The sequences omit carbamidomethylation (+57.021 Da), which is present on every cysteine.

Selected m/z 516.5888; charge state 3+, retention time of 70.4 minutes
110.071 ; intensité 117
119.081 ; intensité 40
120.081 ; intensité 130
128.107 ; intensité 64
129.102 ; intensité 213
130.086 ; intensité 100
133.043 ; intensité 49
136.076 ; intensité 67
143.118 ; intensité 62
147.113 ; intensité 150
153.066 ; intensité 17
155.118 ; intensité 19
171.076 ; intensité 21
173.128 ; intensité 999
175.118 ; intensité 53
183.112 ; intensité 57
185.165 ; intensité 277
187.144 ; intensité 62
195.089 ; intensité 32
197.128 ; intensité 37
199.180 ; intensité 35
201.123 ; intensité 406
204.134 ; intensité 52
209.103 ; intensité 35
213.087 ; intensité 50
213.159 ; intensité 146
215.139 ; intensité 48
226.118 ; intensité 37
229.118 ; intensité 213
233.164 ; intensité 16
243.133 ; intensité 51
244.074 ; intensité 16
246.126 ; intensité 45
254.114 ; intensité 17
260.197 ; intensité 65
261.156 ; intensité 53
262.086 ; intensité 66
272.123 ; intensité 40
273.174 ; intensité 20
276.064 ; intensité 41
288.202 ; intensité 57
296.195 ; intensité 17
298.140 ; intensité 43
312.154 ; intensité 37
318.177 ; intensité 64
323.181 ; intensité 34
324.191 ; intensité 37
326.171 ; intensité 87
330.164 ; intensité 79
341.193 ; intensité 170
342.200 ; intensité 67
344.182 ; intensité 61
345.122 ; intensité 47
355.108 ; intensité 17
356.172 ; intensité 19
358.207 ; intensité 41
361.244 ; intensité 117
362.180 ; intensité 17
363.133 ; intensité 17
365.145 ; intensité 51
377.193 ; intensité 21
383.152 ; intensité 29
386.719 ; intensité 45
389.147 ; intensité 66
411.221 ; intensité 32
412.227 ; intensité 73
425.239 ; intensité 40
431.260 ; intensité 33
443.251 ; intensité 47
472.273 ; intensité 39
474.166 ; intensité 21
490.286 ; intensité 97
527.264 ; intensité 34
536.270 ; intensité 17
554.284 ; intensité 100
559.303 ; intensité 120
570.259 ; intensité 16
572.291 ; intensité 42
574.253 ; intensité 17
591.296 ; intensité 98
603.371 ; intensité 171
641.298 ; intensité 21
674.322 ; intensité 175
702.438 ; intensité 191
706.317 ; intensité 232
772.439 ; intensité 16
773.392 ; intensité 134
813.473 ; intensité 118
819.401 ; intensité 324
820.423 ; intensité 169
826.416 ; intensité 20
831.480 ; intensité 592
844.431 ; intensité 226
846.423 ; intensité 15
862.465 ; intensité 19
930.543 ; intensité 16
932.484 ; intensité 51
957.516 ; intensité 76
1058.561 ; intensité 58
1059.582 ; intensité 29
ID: VETCTIAVDFAHGK
How sure: 0.99
Modified residues: only the fixed ones | Elemental formula: C67H106N18O22S | Error: -0.3 ppm | Explained intensity: 31% | Backbone bonds with an ion: 12 of 13 | From protein: Hydroxysteroid dehydrogenase-like protein 1,Very-long-chain 3-oxoacyl-CoA reductase,Very-long-chain 3-oxoacyl-CoA reductase-B,Inactive hydroxysteroid dehydrogenase-like protein 1 (MEDL_39692, A0A8S3T7W0) | Protein positions: 117-130 | Species: Mytilus edulis | Neutral mass: 1546.745 Da | Order not shown by the fragments: V1-E2
Assignments: 147.11 y1; 204.13 y2; 341.19 y3; 412.23 y4; 559.30 y5; 674.32 y6; 773.39 y7; 844.43 y8; 957.52 y9; 1058.56 y10; 229.12 b2; 330.16 b3; 129.10 y1-H2O; 130.09 y1-NH3; 323.18 y3-H2O; 826.42 y8-H2O; 312.15 b3-H2O; 201.12 a2; 345.12 internal TCT-H2O; 356.17 internal FAH; 363.13 internal TCT; 110.07 imm H; 120.08 imm F; 133.04 imm C(cam)

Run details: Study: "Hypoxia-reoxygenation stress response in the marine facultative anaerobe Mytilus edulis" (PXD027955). The sample was prepared from Mytilus edulis. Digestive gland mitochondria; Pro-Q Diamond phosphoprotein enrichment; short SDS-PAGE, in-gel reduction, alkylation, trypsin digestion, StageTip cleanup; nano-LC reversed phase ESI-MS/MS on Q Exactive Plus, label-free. Experimental condition: material: digestive gland mitochondria; extract: phosphoprotein enrichment; treatment: hypoxia-reoxygenation (10 min anoxia, 15 min reoxygenation). Digestion: trypsin.